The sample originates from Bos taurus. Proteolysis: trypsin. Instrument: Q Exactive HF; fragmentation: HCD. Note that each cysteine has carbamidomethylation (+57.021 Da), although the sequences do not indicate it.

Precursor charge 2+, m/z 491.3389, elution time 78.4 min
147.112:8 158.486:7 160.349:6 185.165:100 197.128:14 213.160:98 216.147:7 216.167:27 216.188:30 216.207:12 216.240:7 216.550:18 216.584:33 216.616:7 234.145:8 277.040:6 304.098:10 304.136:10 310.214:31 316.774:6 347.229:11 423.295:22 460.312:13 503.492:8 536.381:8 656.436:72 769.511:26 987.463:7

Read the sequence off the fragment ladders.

A neutral mass of 980.663 Da follows from the precursor at m/z 491.3389 with charge 2+.

y ladder from the C-terminus, baseline water + proton = 19.018:
y1 147.112: +128.094 = K
y2 234.145: +87.033 = S
y3 347.229: +113.084 = L/I
y4 460.312: +113.083 = L/I
y6 656.436: +196.124 = a gap that fits P + V (order open)
y7 769.511: +113.075 = L/I
MH+ minus the last y ion: 212.16 = a gap that fits L/I + V (order open)

Reading the b ions from the N-terminus, with a proton (1.007) as the start:
b2 213.160: +212.153 = a gap that fits L/I + V (order open)
b4 423.295: +210.135 = a gap that fits L/I + P (order open)

Joining the ladders at b 423.295 and y 656.436: 97.05 = P
Joining the ladders at b 423.295 and y 460.312: 99.07 = V

What the steps support is <gap 212.153>LPVLLSK; they leave the rest open. Leu and Ile weigh the same, so both are written L.

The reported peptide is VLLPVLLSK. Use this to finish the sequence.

212.153 Da is VL, whose residues add up to 212.152.
The peptide's calculated mass is 980.663 Da.

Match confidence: 99%
Peak annotations: {"185.17": "a2", "213.16": "b2", "656.44": "y6", "310.21": "internal-LPV", "769.51": "y7", "423.30": "b4", "197.13": "internal-PV", "460.31": "y4", "347.23": "y3", "147.11": "y1", "234.15": "y2"}